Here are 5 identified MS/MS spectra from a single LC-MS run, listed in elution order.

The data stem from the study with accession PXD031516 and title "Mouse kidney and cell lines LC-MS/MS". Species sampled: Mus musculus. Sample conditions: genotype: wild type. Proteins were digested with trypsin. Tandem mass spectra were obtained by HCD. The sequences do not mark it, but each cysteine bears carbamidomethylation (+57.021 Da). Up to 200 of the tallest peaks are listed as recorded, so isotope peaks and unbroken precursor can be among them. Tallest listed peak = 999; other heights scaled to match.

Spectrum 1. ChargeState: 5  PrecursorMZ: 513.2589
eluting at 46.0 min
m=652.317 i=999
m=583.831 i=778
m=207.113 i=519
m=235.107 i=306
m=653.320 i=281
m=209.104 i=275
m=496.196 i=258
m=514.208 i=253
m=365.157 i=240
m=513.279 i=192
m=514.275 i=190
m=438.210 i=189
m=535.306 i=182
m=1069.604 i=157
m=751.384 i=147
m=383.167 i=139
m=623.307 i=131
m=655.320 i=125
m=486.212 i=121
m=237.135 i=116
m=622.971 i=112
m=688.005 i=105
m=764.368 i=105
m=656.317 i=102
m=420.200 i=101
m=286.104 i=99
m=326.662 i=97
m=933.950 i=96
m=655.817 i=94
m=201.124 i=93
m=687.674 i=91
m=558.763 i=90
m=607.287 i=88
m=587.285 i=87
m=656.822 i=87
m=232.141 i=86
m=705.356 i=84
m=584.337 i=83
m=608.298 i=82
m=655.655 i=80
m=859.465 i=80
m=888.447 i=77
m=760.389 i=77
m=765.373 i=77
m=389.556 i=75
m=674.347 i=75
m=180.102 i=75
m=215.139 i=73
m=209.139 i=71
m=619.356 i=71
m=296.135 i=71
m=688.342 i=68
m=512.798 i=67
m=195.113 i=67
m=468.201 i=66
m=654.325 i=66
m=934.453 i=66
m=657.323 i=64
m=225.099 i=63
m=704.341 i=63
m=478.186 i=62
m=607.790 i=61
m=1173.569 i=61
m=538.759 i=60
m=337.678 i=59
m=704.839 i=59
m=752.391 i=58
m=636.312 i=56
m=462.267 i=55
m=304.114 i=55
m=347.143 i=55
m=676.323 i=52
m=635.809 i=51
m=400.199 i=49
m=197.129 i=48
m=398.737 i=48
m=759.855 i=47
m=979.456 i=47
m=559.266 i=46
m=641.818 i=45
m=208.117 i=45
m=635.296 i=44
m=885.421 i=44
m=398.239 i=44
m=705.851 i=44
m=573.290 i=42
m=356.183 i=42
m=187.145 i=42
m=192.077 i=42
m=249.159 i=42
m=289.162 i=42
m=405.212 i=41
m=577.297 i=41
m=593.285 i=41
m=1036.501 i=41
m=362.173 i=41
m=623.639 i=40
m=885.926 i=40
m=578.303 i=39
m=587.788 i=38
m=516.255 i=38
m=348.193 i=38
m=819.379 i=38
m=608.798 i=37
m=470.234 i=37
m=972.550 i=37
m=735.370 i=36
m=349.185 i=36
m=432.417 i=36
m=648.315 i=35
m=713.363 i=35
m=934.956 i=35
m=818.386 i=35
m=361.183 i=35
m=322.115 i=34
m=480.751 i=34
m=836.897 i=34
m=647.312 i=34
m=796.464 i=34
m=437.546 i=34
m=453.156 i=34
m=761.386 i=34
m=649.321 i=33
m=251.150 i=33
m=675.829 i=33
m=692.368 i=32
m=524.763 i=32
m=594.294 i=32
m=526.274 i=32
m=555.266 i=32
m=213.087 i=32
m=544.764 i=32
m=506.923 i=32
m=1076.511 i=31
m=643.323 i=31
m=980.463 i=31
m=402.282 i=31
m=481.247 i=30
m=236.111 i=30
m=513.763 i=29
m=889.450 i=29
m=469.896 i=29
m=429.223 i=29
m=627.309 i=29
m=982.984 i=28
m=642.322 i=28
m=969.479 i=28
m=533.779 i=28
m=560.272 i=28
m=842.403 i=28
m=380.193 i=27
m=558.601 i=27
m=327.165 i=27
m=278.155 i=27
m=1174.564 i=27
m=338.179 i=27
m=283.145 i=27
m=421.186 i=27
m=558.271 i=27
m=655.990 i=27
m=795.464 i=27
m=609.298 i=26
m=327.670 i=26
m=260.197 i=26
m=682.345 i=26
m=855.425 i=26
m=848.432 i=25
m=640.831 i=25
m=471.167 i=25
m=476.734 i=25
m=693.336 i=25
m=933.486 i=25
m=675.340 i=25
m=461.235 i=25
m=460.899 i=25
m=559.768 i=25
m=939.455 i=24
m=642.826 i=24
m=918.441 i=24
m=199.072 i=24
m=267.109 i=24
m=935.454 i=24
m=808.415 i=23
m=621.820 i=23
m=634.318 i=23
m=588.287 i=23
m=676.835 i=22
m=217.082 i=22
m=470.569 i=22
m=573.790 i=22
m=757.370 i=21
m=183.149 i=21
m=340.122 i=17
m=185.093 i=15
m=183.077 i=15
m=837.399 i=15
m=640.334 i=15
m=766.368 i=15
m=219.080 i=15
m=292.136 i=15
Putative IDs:
1) AYLGPPPPPHQGPPMHHVPGHEGR | 99%
Fragment ions:
232.141 y2
361.183 y3
555.266 y5
652.317 y6
326.662 y6++
751.384 y7
888.447 y8
627.309 y11++
675.829 y12++
704.341 y13++
469.896 y13+++
836.897 y15++
558.271 y15+++
885.421 y16++
933.950 y17++
622.971 y17+++
655.320 y18+++
687.674 y19+++
235.107 b2
348.193 b3
405.212 b4
635.296 y6-NH3
759.855 y14-NH3++
760.389 b15-H2O++
207.113 a2
349.185 internal GPPP
380.193 internal QGPP
420.200 internal PHQG
421.186 internal PGHE
429.223 internal PPPH
526.274 internal PPPPH
208.117 a2 13C
236.111 b2 13C
327.165 y6++ 13C
470.234 y13+++ 13C
470.569 y13+++ 13C2
558.601 y15+++ 13C
623.307 y17+++ 13C
623.639 y17+++ 13C2
653.320 y6 13C
654.325 y6 13C2
655.655 y18+++ 13C
655.990 y18+++ 13C2
688.005 y19+++ 13C
688.342 y19+++ 13C2
704.839 y13++ 13C
752.391 y7 13C
837.399 y15++ 13C
885.926 y16++ 13C
889.450 y8 13C
934.453 y17++ 13C
934.956 y17++ 13C2
935.454 y17++ 13C3

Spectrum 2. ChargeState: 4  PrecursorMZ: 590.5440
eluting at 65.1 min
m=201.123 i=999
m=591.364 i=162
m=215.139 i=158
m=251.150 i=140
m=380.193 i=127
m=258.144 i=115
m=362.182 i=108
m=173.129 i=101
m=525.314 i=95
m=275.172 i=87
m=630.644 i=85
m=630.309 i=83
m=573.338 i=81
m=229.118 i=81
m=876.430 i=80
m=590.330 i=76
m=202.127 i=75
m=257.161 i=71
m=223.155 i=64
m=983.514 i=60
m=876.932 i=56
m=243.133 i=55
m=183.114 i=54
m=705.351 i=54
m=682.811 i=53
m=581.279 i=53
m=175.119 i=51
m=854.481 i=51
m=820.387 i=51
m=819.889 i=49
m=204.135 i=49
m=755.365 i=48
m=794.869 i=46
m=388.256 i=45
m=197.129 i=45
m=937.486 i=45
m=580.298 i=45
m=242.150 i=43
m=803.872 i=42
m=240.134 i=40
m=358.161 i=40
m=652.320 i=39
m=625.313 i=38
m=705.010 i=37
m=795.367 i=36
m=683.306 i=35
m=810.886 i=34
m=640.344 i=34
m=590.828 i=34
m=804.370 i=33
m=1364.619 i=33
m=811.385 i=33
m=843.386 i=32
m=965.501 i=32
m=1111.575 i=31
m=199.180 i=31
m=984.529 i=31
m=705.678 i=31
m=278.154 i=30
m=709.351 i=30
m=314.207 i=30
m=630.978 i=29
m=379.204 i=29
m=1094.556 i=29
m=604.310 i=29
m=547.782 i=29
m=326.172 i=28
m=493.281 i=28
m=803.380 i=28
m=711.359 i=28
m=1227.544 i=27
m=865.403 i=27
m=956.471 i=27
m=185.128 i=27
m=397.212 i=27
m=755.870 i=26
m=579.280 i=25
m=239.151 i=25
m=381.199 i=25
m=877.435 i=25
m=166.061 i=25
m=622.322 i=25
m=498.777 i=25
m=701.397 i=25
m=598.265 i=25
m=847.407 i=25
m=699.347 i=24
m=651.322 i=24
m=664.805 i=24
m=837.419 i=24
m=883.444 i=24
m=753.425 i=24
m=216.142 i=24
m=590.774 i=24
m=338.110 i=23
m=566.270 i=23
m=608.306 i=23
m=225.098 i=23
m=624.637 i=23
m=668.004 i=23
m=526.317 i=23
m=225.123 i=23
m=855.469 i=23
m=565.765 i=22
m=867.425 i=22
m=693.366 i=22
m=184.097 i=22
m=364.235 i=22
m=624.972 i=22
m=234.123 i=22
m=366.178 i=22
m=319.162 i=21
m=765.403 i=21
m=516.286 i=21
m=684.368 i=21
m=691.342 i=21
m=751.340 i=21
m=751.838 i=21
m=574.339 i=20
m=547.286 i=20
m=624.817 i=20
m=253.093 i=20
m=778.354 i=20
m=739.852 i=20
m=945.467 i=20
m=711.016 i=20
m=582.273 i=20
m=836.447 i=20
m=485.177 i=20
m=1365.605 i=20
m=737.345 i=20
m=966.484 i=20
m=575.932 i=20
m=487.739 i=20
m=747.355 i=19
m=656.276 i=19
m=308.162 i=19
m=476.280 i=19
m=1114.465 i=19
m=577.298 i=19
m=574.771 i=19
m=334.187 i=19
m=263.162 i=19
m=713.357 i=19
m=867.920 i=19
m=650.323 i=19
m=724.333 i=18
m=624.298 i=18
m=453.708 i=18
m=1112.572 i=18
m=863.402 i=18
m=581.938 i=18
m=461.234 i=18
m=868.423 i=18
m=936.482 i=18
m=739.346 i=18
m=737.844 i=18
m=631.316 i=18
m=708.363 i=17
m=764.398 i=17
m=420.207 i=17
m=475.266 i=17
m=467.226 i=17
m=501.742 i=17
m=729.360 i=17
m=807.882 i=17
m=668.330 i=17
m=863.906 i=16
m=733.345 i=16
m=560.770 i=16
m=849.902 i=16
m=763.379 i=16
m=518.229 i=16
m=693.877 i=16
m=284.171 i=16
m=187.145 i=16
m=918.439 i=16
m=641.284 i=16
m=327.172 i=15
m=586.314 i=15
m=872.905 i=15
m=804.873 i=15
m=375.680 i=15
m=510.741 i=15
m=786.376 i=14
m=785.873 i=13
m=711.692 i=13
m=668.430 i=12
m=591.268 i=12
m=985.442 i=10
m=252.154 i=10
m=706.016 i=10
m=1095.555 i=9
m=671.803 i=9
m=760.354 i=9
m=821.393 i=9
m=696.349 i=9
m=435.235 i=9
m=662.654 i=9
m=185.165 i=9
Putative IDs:
1) DIELHLESSSHQETLDHIQK | 99%
Fragment ions:
275.172 y2
388.256 y3
525.314 y4
263.162 y4++
640.344 y5
753.425 y6
854.481 y7
983.514 y8
1111.575 y9
624.817 y10++
668.330 y11++
755.365 y13++
819.889 y14++
876.430 y15++
630.309 y16+++
668.004 y17+++
711.016 y18+++
229.118 b2
358.161 b3
608.306 b5
803.872 b14++
257.161 y2-H2O
258.144 y2-NH3
965.501 y8-H2O
966.484 y8-NH3
1094.556 y9-NH3
547.286 y9-H2O++
547.782 y9-NH3++
810.886 y14-H2O++
867.425 y15-H2O++
794.869 b14-H2O++
201.123 a2
187.145 internal TL-CO
197.129 internal TL-H2O
215.139 internal TL
223.155 internal LH-CO
225.098 internal SH
225.123 internal IE-H2O
242.150 internal IQ
243.133 internal IE
251.150 internal LH
253.093 internal DH
362.182 internal ELH-H2O
364.235 internal LHL
366.178 internal LDH
380.193 internal ELH
467.226 internal HLES
493.281 internal IELH
202.127 a2 13C
216.142 internal TL 13C
252.154 internal LH 13C
381.199 internal ELH 13C
526.317 y4 13C
630.644 y16+++ 13C
630.978 y16+++ 13C2
631.316 y16+++ 13C3
755.870 y13++ 13C
795.367 b14-H2O++ 13C
804.370 b14++ 13C
804.873 b14++ 13C2
811.385 y14-H2O++ 13C
820.387 y14++ 13C
867.920 y15-H2O++ 13C
868.423 y15-H2O++ 13C2
876.932 y15++ 13C
877.435 y15++ 13C2
1095.555 y9-NH3 13C
1112.572 y9 13C

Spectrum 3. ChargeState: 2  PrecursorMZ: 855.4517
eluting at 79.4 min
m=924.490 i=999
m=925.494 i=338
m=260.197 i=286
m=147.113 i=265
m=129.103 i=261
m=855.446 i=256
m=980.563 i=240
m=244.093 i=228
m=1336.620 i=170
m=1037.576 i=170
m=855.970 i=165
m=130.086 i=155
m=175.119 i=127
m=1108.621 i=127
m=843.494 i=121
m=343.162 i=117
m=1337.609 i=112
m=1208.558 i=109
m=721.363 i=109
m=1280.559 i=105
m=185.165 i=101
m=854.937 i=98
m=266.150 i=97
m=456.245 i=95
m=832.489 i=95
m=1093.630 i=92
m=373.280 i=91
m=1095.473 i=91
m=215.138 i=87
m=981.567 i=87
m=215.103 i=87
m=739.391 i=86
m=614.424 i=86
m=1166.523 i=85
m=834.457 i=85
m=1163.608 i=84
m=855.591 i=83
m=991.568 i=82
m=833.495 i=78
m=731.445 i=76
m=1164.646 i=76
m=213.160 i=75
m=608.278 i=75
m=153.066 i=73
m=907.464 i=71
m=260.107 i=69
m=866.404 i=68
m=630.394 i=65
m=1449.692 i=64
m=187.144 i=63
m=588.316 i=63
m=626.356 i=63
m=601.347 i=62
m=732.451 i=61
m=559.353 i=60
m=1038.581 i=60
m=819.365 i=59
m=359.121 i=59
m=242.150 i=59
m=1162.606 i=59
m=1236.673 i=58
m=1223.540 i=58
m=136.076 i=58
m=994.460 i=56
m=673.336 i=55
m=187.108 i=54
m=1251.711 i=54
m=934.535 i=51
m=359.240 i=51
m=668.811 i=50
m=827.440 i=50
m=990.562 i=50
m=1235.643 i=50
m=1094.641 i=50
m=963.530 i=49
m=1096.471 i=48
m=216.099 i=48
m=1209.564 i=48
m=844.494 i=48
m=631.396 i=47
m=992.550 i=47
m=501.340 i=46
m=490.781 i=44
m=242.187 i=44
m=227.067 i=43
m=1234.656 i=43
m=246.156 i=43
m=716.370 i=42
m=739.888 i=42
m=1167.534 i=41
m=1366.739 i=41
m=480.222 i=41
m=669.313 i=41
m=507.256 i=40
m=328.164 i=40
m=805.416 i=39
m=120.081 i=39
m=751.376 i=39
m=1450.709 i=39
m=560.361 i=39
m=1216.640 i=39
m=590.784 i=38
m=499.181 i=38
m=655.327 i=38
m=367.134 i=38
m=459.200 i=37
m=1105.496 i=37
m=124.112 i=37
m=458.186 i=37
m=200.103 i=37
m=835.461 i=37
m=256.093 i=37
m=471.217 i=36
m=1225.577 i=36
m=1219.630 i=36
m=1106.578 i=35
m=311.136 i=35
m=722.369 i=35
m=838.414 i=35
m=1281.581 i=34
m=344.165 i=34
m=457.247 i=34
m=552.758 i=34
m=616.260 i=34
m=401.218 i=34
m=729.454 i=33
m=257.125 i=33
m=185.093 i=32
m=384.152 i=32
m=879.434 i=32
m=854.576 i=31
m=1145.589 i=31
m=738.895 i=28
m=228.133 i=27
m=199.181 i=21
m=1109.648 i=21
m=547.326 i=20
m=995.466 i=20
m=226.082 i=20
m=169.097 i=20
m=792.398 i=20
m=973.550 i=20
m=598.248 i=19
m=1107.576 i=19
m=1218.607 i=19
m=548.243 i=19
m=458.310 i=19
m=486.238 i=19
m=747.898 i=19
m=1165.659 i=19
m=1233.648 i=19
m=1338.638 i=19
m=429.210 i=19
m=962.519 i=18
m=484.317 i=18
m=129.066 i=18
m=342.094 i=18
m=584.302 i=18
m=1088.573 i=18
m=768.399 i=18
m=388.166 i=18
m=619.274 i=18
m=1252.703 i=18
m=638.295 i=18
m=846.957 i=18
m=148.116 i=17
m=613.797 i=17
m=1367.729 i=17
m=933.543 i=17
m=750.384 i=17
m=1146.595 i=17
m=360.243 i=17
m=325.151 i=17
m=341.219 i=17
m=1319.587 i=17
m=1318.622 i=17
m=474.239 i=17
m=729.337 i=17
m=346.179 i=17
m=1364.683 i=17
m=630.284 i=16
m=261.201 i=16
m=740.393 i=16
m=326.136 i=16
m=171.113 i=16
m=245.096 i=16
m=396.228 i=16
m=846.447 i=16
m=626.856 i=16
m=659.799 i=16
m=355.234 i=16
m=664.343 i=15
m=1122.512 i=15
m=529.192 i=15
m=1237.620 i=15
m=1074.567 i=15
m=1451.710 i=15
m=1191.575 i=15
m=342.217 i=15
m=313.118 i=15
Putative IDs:
1) TLMQQALPPEAQQVR | 98%
Fragment ions:
175.119 y1
601.347 y5
827.440 y7
924.490 y8
1037.576 y9
1108.621 y10
1236.673 y11
215.138 b2
346.179 b3
474.239 b4
673.336 b6
907.464 y8-NH3
739.391 y13-H2O++
655.327 b6-H2O
962.519 b9-H2O
1162.606 b11-H2O
187.144 a2
846.447 p-H2O++
328.164 internal QQA
388.166 internal MQQ
739.888 y13-H2O++ 13C
740.393 y13-H2O++ 13C2
925.494 y8 13C
1038.581 y9 13C
1163.608 b11-H2O 13C
Likely interfering peptide: VDQDSALHNDLQILK, 2+, precursor 854.95. Ions: y1 147.113, b2 215.103, y2 260.197, b3 343.162, y3 373.280, b4 458.186, y4 501.340, y5 614.424, b6 616.260, y6 729.454, y7 843.494, b8 866.404, b10 1095.473, b11 1208.558, y11 1251.711, b12 1336.620, y12 1366.739, b13 1449.692

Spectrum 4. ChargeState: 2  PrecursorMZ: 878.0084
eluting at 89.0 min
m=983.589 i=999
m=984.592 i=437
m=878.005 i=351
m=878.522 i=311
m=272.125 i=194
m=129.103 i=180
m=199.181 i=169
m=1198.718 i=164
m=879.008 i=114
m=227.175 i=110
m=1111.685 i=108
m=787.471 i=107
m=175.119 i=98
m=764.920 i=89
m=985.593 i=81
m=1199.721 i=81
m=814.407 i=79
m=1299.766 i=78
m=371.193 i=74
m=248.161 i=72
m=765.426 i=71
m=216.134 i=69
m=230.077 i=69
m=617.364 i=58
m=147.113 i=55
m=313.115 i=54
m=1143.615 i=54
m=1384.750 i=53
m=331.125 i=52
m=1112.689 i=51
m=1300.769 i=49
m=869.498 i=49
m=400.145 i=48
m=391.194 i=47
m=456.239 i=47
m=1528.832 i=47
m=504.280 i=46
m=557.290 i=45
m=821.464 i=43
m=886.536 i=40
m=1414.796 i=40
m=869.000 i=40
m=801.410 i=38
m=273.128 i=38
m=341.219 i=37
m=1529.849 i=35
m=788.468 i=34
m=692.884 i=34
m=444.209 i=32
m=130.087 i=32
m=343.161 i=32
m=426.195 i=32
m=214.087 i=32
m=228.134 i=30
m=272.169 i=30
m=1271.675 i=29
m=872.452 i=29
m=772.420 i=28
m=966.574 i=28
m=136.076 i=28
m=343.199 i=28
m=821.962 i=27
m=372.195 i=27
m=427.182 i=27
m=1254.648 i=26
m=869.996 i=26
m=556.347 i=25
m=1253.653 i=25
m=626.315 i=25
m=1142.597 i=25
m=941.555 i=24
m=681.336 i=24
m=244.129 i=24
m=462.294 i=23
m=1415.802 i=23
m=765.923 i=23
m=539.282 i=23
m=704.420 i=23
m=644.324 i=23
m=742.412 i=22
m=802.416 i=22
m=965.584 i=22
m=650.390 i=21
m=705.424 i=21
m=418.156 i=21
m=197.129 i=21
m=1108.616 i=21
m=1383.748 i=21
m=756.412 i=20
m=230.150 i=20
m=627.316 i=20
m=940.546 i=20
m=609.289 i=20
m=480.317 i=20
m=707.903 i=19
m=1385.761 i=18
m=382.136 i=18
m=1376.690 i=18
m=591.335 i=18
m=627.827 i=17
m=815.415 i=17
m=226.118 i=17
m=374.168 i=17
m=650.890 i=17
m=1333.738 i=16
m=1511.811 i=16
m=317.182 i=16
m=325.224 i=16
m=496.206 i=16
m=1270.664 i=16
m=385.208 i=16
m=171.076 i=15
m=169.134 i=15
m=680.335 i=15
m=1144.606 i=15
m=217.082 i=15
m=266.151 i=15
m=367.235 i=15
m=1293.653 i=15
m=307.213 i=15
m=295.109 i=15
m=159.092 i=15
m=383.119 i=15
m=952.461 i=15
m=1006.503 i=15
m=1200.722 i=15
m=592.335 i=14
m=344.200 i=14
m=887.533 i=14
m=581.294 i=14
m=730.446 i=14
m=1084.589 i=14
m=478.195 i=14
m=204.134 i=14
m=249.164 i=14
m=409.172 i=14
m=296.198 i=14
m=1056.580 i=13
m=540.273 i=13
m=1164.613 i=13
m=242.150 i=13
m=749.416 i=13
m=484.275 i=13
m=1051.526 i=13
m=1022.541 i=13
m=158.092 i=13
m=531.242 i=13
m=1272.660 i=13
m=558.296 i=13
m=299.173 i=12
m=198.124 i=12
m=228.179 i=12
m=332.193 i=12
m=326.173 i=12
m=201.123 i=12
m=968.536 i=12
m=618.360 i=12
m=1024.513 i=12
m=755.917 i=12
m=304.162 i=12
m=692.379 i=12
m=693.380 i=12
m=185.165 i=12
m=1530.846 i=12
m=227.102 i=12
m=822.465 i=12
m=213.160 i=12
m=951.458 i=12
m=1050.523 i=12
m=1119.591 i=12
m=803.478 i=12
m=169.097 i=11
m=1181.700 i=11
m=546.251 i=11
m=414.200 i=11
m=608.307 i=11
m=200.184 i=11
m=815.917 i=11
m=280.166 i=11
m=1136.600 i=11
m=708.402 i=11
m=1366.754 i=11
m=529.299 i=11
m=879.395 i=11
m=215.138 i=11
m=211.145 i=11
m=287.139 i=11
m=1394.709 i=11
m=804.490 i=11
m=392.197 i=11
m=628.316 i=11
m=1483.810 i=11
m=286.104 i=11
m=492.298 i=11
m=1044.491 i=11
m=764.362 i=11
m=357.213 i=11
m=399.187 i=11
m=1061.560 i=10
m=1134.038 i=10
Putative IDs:
1) LLNDTSKPVGLLLSER | 99%
Fragment ions:
175.119 y1
304.162 y2
391.194 y3
504.280 y4
617.364 y5
730.446 y6
787.471 y7
886.536 y8
983.589 y9
492.298 y9++
1111.685 y10
556.347 y10++
1198.718 y11
1299.766 y12
650.390 y12++
1414.796 y13
707.903 y13++
1528.832 y14
764.920 y14++
821.464 y15++
227.175 b2
341.219 b3
456.239 b4
557.290 b5
644.324 b6
772.420 b7
968.536 b9
158.092 y1-NH3
287.139 y2-NH3
374.168 y3-NH3
965.584 y9-H2O
966.574 y9-NH3
1181.700 y11-NH3
1511.811 y14-NH3
755.917 y14-H2O++
756.412 y14-NH3++
539.282 b5-H2O
540.273 b5-NH3
626.315 b6-H2O
199.181 a2
529.299 a5
869.000 p-H2O++
869.498 p-NH3++
878.005 p++
169.134 internal PV-CO
197.129 internal PV
198.124 internal SK-H2O
201.123 internal LS
216.134 internal SK
217.082 internal DT
228.134 internal LN
230.077 internal ND
299.173 internal TSK-H2O
313.115 internal NDT-H2O
317.182 internal TSK
325.224 internal KPV
331.125 internal NDT
343.161 internal LND
367.235 internal PVGL
418.156 internal NDTS
444.209 internal LNDT
480.317 internal PVGLL
200.184 a2 13C
228.179 b2 13C
392.197 y3 13C
558.296 b5 13C
627.316 b6-H2O 13C
628.316 b6-H2O 13C2
650.890 y12++ 13C
708.402 y13++ 13C
765.426 y14++ 13C
765.923 y14++ 13C2
788.468 y7 13C
821.962 y15++ 13C
822.465 y15++ 13C2
869.996 p-NH3++ 13C
887.533 y8 13C
984.592 y9 13C
985.593 y9 13C2
1112.689 y10 13C
1199.721 y11 13C
1200.722 y11 13C2
1300.769 y12 13C
1415.802 y13 13C
Likely interfering peptide: GDVVLQSDHVIETLTK, 2+, precursor 877.47. Ions: y1 147.113, y2 248.161, b3 272.125, b4 371.193, y4 462.294, b5 484.275, y5 591.335, y6 704.420, y8 940.546, b9 951.458, b10 1050.523, y11 1270.664, y12 1383.748

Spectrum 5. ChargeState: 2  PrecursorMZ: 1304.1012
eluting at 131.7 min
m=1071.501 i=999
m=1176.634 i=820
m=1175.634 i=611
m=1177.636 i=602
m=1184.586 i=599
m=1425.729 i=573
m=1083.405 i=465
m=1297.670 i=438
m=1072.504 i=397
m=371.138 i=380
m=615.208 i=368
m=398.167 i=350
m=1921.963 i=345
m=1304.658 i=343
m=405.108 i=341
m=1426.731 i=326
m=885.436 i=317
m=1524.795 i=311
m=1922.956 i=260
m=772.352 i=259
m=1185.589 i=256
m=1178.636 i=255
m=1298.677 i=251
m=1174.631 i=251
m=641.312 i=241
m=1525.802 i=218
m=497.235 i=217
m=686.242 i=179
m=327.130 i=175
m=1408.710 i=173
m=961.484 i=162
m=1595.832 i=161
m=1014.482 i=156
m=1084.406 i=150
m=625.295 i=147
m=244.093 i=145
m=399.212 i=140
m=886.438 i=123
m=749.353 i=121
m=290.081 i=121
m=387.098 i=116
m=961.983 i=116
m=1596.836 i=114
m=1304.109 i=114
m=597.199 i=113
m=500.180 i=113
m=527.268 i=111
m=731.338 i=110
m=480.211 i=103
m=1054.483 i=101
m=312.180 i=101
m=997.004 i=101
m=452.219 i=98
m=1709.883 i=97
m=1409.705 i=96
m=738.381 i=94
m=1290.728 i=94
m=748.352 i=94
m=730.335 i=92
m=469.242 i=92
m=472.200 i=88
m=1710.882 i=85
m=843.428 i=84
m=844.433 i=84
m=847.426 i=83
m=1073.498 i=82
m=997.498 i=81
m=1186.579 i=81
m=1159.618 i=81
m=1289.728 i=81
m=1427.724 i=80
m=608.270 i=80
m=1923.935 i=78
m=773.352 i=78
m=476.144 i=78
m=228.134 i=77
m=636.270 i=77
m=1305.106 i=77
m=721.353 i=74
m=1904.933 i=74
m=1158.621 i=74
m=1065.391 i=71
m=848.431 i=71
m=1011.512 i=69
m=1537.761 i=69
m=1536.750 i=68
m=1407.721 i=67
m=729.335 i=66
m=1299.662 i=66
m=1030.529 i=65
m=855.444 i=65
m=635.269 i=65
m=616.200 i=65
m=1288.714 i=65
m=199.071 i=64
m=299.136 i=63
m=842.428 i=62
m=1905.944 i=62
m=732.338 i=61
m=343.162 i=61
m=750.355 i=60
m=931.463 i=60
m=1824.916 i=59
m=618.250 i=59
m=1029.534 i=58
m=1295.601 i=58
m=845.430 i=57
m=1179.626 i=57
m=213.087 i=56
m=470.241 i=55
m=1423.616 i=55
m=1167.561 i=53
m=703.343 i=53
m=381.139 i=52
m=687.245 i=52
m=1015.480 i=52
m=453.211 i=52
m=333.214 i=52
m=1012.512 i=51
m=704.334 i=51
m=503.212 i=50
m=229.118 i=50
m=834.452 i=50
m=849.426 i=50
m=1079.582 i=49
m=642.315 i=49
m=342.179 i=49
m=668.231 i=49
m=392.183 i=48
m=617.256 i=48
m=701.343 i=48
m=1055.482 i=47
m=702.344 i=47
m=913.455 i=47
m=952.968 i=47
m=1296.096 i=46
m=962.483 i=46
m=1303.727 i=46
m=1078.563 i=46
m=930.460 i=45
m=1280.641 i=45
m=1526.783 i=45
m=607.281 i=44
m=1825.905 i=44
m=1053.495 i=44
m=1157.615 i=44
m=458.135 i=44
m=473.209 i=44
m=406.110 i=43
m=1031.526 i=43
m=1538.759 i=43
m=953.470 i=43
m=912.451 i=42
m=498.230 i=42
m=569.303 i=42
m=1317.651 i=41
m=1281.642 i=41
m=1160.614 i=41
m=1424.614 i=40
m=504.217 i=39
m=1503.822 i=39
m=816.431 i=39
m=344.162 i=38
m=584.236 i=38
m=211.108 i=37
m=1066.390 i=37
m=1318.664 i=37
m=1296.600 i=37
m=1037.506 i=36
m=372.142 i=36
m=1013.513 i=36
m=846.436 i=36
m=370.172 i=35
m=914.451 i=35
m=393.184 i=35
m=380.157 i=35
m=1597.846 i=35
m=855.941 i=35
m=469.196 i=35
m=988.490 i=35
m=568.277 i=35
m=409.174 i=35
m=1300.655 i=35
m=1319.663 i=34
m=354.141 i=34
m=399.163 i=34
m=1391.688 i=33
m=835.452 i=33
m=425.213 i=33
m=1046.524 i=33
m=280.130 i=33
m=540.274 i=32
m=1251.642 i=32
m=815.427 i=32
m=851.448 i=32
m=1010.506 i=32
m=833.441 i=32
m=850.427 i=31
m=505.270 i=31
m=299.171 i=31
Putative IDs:
1) [Gln->pyro-Glu]-QVCEDAPDNAVQLLGELMNQSHR | 99%
Fragment ions:
312.180 y2
399.212 y3
527.268 y4
641.312 y5
772.352 y6
885.436 y7
1014.482 y8
1071.501 y9
1184.586 y10
1297.670 y11
1425.729 y12
1524.795 y13
1595.832 y14
1709.883 y15
855.444 y15++
1824.916 y16
1921.963 y17
961.484 y17++
997.004 y18++
211.108 b2
371.138 b3
500.180 b4
615.208 b5
686.242 b6
1083.405 b10
1423.616 b13
1053.495 y9-H2O
1054.483 y9-NH3
1167.561 y10-NH3
1280.641 y11-NH3
1407.721 y12-H2O
1408.710 y12-NH3
1904.933 y17-NH3
952.968 y17-NH3++
988.490 y18-NH3++
597.199 b5-H2O
668.231 b6-H2O
1065.391 b10-H2O
1295.601 p-NH3++
1304.109 p++
213.087 internal PD
228.134 internal VQ
290.081 internal CE
299.171 internal AVQ
327.130 internal PDN
387.098 internal CED-H2O
398.167 internal APDN
405.108 internal CED
476.144 internal CEDA
497.235 internal PDNAV
625.295 internal PDNAVQ
372.142 b3 13C
406.110 internal CED 13C
642.315 y5 13C
687.245 b6 13C
773.352 y6 13C
855.941 y15++ 13C
886.438 y7 13C
953.470 y17-NH3++ 13C
961.983 y17++ 13C
962.483 y17++ 13C2
997.498 y18++ 13C
1015.480 y8 13C
1055.482 y9-NH3 13C
1066.390 b10-H2O 13C
1072.504 y9 13C
1073.498 y9 13C2
1084.406 b10 13C
1185.589 y10 13C
1281.642 y11-NH3 13C
1296.096 p-NH3++ 13C
1296.600 p-NH3++ 13C2
1298.677 y11 13C
1409.705 y12-NH3 13C
1424.614 b13 13C
1426.731 y12 13C
1427.724 y12 13C2
1525.802 y13 13C
1596.836 y14 13C
1597.846 y14 13C2
1710.882 y15 13C
1825.905 y16 13C
1905.944 y17-NH3 13C
1922.956 y17 13C